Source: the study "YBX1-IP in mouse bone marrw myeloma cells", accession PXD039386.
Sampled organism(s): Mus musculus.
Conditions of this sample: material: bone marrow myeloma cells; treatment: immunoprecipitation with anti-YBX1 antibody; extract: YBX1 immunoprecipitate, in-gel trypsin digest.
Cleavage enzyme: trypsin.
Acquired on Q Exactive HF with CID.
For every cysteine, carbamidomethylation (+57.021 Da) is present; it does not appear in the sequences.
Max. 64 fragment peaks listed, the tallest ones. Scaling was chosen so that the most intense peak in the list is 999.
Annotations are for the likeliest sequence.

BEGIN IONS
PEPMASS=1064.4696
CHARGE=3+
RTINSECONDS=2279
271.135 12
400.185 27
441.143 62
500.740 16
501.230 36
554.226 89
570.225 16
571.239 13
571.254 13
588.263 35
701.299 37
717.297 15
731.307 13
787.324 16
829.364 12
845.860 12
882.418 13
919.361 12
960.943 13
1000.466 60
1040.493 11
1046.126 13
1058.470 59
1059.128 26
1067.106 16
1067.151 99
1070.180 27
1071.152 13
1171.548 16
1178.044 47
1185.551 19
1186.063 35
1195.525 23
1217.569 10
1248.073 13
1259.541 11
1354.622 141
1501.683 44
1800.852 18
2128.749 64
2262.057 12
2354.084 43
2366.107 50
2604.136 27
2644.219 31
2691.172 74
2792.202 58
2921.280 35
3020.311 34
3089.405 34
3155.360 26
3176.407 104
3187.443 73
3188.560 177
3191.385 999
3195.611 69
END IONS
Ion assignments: b3 271.135, b4 400.185, b5 501.230, b6-NH3 571.239, b6 588.263, b8-NH3 787.324, b9 919.361, precursor-H2O^3 1058.470, y11 1354.622, y12 1501.683, y15 1800.852, y22 2604.136, y23 2691.172, y24 2792.202, y25 2921.280, y26 3020.311, precursor 3191.385
Candidates, best first:
* GNVETSSEDEDDLADLFPEEPGFEHAWR, 90%
Formula: C138H195N35O53
Explained intensity: 53%
Backbone bonds with an ion: 9 of 27
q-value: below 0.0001
Precursor neutral mass: 3190.387 Da
Order not shown by the fragments: G1-N2, S7-D9, E10-L13, A14-L16, P18-R28